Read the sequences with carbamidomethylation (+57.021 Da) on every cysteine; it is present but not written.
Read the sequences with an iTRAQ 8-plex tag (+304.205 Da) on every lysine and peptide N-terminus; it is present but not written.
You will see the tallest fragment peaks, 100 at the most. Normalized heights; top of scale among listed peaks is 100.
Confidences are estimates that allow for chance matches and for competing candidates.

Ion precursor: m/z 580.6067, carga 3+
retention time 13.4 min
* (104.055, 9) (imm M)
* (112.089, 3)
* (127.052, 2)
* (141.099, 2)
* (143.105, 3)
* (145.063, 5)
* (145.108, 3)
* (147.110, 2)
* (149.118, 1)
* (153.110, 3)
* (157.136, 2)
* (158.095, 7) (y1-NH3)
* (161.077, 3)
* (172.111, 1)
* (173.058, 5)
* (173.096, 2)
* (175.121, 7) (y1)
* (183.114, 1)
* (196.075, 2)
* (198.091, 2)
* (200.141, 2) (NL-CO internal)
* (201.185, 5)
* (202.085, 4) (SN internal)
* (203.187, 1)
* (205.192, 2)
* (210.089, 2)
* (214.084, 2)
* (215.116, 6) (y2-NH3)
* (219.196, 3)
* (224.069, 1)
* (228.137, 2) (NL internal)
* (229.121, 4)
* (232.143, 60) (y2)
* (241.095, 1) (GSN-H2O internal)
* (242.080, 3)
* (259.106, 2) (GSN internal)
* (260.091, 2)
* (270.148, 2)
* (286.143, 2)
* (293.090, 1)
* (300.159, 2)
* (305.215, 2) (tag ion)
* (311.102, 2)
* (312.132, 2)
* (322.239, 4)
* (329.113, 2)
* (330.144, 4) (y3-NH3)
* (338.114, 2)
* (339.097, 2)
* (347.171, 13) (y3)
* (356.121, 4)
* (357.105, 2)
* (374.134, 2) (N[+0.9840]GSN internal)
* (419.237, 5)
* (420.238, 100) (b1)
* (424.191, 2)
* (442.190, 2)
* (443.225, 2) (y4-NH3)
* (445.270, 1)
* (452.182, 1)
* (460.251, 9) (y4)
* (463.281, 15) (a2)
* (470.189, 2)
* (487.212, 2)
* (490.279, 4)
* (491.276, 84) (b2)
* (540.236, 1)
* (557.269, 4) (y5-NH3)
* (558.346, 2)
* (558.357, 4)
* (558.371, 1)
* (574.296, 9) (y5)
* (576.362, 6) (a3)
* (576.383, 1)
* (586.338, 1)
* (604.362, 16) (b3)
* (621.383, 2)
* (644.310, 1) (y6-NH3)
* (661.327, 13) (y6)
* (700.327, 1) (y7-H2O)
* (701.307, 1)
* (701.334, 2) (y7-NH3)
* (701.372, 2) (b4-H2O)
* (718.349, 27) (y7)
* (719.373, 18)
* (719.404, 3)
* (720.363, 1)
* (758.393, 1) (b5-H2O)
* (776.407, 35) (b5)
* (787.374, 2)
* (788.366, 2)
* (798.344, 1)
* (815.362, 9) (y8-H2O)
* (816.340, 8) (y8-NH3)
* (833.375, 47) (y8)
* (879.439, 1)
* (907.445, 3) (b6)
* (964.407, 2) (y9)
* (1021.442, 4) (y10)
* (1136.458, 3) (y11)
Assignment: DAIDGMN[+0.9840]GSNLDGR (99%)
PTMs: deamidation on N7
Calculated monoisotopic mass: 1738.8099 Da
Bonds covered: 13 of 13

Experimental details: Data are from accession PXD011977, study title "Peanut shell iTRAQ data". Species: Arachis hypogaea. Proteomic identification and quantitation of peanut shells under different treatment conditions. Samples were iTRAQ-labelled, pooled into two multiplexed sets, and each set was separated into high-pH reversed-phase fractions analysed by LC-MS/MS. Recorded for this sample: run type: fraction series; material: shell; extract: high-pH reversed-phase peptide fraction; itraq channels: mixed treatment conditions. Enzyme: trypsin. These spectra were measured on TripleTOF 5600.